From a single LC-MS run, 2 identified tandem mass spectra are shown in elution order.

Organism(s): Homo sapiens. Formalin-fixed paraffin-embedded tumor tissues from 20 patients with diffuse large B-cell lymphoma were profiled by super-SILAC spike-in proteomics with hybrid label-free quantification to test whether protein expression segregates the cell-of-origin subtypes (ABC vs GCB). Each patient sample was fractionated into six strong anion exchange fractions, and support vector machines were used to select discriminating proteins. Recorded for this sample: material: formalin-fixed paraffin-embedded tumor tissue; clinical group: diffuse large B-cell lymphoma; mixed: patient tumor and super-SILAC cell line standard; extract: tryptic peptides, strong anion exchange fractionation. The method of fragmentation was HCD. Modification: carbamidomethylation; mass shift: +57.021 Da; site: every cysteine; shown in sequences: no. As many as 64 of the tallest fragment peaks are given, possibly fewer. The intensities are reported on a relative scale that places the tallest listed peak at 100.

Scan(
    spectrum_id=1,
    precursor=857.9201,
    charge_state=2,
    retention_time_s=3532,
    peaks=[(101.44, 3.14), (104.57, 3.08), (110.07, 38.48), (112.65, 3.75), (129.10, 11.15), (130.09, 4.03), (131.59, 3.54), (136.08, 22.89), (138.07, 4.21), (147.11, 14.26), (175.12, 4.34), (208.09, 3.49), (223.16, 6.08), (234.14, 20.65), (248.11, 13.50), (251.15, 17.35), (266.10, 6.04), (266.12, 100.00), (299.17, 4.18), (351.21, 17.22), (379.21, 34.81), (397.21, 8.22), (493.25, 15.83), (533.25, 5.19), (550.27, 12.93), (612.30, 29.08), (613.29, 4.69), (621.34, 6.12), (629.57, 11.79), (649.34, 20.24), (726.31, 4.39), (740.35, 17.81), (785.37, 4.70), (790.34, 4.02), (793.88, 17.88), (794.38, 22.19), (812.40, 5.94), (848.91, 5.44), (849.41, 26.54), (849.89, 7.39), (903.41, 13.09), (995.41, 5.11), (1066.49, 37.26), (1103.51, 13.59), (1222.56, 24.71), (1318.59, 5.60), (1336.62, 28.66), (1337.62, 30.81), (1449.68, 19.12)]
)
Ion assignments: 110.07 is immonium H, 129.10 is y(1)-H2O, 130.09 is y(1)-NH3, 136.08 is immonium Y, 147.11 is y(1), 223.16 is internal HL-CO, 234.14 is y(2), 248.11 is b(3)-H2O, 251.15 is internal HL, 266.12 is b(3), 351.21 is a(4), 379.21 is b(4), 397.21 is y(3), 493.25 is b(5), 533.25 is b(6)-NH3, 550.27 is b(6), 612.30 is y(6), 621.34 is a(7), 649.34 is b(7), 740.35 is y(7), 785.37 is y(14)-NH3 2+, 793.88 is y(14) 2+, 794.38 is b(8)-H2O, 812.40 is b(8), 848.91 is p-H2O 2+, 849.41 is p-NH3 2+, 903.41 is y(8), 1066.49 is y(9), 1103.51 is b(10), 1222.56 is y(11), 1318.59 is y(12)-H2O, 1336.62 is y(12), 1337.62 is y(12) isotope, 1449.68 is y(13)
Possible sequences:
* AGHLNGVYYQGGTYSK | very strong
Formula: C77H111N21O24
Organism: Homo sapiens
Precursor neutral mass: 1713.826 Da

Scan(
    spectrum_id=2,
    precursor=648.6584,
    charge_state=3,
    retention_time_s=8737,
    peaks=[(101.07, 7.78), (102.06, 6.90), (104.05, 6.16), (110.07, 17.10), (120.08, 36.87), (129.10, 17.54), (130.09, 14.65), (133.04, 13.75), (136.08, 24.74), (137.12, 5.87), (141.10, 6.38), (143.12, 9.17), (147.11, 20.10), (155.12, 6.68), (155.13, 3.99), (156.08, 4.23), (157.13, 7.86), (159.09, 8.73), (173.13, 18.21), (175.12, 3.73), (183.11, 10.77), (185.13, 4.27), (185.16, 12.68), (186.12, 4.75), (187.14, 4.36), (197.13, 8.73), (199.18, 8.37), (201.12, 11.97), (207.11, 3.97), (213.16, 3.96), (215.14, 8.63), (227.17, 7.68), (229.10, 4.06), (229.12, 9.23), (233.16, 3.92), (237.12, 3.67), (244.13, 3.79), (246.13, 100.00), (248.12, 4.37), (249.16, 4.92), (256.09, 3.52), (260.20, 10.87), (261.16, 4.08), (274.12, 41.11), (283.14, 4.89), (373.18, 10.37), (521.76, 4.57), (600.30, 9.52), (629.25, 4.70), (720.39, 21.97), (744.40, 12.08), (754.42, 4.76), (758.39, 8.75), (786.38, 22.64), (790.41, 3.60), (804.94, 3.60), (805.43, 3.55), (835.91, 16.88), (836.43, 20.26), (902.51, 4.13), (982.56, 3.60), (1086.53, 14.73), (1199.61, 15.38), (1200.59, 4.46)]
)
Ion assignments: 102.06 is immonium E, 110.07 is immonium H, 120.08 is immonium F, 129.10 is y(1)-H2O, 130.09 is y(1)-NH3, 133.04 is a(1), 147.11 is y(1), 185.16 is internal LV-CO, 201.12 is internal EV-CO, 213.16 is internal LV, 229.12 is internal EV, 233.16 is internal FL-CO, 244.13 is internal VGS, 246.13 is a(2), 260.20 is y(2), 261.16 is internal FL, 274.12 is b(2), 600.30 is y(10) 2+, 720.39 is y(6), 786.38 is y(14) 2+, 835.91 is y(15) 2+, 1086.53 is y(9), 1199.61 is y(10)
Possible sequences:
* CLVGSEVLDNHPESFLK | strong
Formula: C85H134N22O28S
Organism: Homo sapiens
Precursor neutral mass: 1942.953 Da